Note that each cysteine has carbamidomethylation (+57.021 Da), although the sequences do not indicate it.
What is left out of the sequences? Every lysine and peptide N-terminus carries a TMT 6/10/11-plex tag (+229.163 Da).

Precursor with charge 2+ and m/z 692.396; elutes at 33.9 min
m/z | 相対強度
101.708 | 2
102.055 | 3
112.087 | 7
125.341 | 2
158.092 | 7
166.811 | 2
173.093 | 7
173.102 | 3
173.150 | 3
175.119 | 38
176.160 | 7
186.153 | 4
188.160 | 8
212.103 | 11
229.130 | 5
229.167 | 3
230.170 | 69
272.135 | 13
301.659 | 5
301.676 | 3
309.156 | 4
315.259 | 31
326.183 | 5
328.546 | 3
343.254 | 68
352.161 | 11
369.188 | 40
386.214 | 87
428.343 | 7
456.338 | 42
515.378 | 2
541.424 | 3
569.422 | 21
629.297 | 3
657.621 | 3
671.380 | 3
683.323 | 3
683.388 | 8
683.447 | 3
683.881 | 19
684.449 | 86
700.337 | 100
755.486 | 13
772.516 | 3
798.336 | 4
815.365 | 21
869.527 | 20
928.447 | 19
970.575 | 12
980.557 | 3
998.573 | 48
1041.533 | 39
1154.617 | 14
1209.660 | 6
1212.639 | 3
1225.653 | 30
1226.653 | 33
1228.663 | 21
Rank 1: LLLDANEPNR
ID confidence: high, 99%
Could also be: none in contention
PTMs: only the fixed ones
Molecular formula: C57[13C]4H103N16[15N]O19
Explained intensity: 81%
Cleavages seen: 8 of 9
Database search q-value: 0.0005
Peak annotations: 102.055 imm E, 112.087 imm R-NH3, 158.092 y1-NH3, 175.119 y1, 212.103 PN internal, 230.170 cleaved tag, 272.135 y2-NH3, 315.259 a1, 343.254 b1, 369.188 y3-NH3, 386.214 y3, 428.343 a2, 456.338 b2, 541.424 a3, 569.422 b3, 629.297 y5, 683.388 parent-H2O^2, 683.881 parent-NH3^2, 684.449 b4, 700.337 y6, 755.486 b5, 798.336 y7-NH3, 815.365 y7, 869.527 b6, 928.447 y8, 970.575 a7, 980.557 b7-H2O, 998.573 b7, 1041.533 y9, 1209.660 b9

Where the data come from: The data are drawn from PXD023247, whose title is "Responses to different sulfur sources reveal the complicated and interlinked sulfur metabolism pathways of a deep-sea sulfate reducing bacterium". This sample is of Oceanidesulfovibrio marinus origin. Sample details: run type: fraction series; strain: CS1; material: cells. The digesting enzyme was trypsin. MS2 spectra: HCD, acquired on Q Exactive Plus.